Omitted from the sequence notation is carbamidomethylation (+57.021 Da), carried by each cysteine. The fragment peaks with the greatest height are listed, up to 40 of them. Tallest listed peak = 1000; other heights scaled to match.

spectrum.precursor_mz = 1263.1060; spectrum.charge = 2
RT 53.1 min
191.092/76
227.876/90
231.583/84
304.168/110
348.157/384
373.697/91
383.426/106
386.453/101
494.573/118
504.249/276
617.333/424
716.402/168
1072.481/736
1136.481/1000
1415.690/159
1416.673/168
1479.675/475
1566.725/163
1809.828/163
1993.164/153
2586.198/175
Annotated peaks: 304.168: b3, 348.157: int(FEA), 504.249: b5, 617.333: b6, 716.402: b7, 1072.481: y9-CH4SO, 1136.481: y9, 1479.675: y12
Plausible peptides:
#1 GVFEAIVDQSPFVPEETM(ox)EEQK | high, 90%
Modifications: oxidation on M18 | Explained intensity: 68% | Backbone bonds with an ion: 6 of 21 | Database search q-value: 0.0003 | Measured neutral mass: 2524.197 Da

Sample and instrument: For digestion, trypsin was used. Instrument used: Q Exactive.